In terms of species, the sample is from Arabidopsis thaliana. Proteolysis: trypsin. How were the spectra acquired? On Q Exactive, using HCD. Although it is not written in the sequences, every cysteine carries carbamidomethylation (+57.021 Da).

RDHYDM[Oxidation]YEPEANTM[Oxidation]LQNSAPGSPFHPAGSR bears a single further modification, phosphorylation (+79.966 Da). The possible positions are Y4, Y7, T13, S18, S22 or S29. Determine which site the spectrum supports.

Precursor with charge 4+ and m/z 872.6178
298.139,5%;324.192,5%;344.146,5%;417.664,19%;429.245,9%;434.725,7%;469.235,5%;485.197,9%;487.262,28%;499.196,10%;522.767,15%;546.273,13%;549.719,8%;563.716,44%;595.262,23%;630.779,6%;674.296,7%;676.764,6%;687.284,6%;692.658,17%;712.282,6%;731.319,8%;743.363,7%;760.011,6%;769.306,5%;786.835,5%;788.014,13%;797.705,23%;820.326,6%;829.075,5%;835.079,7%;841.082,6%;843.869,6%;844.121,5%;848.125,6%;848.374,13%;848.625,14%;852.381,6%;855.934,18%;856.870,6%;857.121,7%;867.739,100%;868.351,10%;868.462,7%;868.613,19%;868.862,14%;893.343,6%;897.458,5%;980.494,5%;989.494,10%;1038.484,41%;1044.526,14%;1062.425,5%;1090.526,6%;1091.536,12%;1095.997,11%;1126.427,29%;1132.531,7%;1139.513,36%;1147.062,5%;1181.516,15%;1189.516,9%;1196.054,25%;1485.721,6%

It is S22, and not S18, that fits y11++ at 595.262 and y12++ at 630.779. The site that agrees with y8++ at 434.725 and y5 at 487.262 is S22 and not S29. Placement on S22 fits y11++ at 595.262, y13++ at 674.296 and y14++ at 731.319; placement on T13 does not. The modification resides on S22; written in full, RDHYDM[Oxidation]YEPEANTM[Oxidation]LQNSAPGS[Phospho]PFHPAGSR.

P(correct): 99%
Interpreted peaks:
- 298.139: int. PEA
- 344.146: b5++
- 417.664: b6++
- 434.725: y8++
- 469.235: y9-H3PO4++
- 487.262: y5
- 499.196: b7++
- 546.273: y11-H3PO4++
- 563.716: b8++
- 595.262: y11++
- 630.779: y12++
- 674.296: y13++
- 676.764: b10++
- 687.284: b5
- 712.282: b11++
- 731.319: y14++
- 769.306: b12++
- 786.835: y15-NH3++
- 788.014: y22+++
- 848.125: precursor-H3PO4++++
- 848.374: precursor-H3PO4++++ isotope
- 848.625: precursor-H3PO4++++ 2nd isotope
- 893.343: b14++
- 1062.425: b17-NH3++
- 1091.536: y11-H3PO4
- 1126.427: b8
- 1132.531: y22-H3PO4++
- 1181.516: y22++
- 1189.516: y11